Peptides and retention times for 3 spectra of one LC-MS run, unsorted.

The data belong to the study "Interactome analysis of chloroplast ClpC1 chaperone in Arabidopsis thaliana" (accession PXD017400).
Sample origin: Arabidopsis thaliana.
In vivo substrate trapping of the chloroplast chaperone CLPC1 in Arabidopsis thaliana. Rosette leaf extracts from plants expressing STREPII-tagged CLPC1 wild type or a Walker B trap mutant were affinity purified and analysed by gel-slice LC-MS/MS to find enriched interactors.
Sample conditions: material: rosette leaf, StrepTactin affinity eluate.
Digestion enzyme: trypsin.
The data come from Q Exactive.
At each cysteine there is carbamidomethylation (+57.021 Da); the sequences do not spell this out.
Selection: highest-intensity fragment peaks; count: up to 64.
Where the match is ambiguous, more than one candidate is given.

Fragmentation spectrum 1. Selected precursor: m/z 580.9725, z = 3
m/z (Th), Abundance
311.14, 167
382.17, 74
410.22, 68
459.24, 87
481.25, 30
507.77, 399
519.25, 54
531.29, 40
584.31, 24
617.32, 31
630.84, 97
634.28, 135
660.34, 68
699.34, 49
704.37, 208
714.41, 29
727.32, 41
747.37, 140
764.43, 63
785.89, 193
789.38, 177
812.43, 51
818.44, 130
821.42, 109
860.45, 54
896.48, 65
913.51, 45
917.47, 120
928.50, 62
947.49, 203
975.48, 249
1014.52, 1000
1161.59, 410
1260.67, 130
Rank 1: VAYFVFPKEENELR, confident
Peak identities: 531.29 [y4+]; 660.34 [y5+]; 789.38 [y6+]; 917.47 [y7+]; 459.24 [y7++]; 1014.52 [y8+]; 507.77 [y8++]; 1161.59 [y9+]; 1260.67 [y10+]; 630.84 [y10++]; 704.37 [y11++]; 785.89 [y12++]; 821.42 [y13++]; 481.25 [b4+]; 311.14 [internal YF]
tR = 31.6 min

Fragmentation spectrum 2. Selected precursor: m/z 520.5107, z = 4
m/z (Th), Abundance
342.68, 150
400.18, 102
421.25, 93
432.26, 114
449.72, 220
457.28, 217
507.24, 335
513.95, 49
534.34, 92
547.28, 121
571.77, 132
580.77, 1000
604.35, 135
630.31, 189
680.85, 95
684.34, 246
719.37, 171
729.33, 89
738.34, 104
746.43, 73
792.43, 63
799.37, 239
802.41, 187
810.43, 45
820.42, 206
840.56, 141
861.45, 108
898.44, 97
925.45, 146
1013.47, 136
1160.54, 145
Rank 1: KTGGLFDTVFDVDHDKER, confident
Peak identities: 432.26 [y3+]; 547.28 [y4+]; 684.34 [y5+]; 342.68 [y5++]; 799.37 [y6+]; 400.18 [y6++]; 898.44 [y7+]; 449.72 [y7++]; 1013.47 [y8+]; 507.24 [y8++]; 1160.54 [y9+]; 580.77 [y9++]; 630.31 [y10++]; 738.34 [y12++]; 925.45 [y16++]; 457.28 [b5+]; 604.35 [b6+]; 719.37 [b7+]; 820.42 [b8+]; 571.77 [y9-H2O++]; 729.33 [y12-H2O++]; 802.41 [b8-H2O+]; 792.43 [a8+]
tR = 29.2 min

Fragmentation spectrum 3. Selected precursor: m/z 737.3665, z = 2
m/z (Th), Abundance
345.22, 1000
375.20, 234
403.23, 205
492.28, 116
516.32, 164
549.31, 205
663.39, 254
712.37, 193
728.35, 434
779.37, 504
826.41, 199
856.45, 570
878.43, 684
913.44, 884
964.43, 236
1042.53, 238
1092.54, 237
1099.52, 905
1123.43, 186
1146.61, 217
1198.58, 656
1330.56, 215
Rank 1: QFVWSNYGFPTK, confident
Peak identities: 492.28 [y4+]; 549.31 [y5+]; 712.37 [y6+]; 826.41 [y7+]; 913.44 [y8+]; 1099.52 [y9+]; 1198.58 [y10+]; 375.20 [b3+]; 964.43 [b8-H2O+]; 728.35 [prec-H2O++]
tR = 36.7 min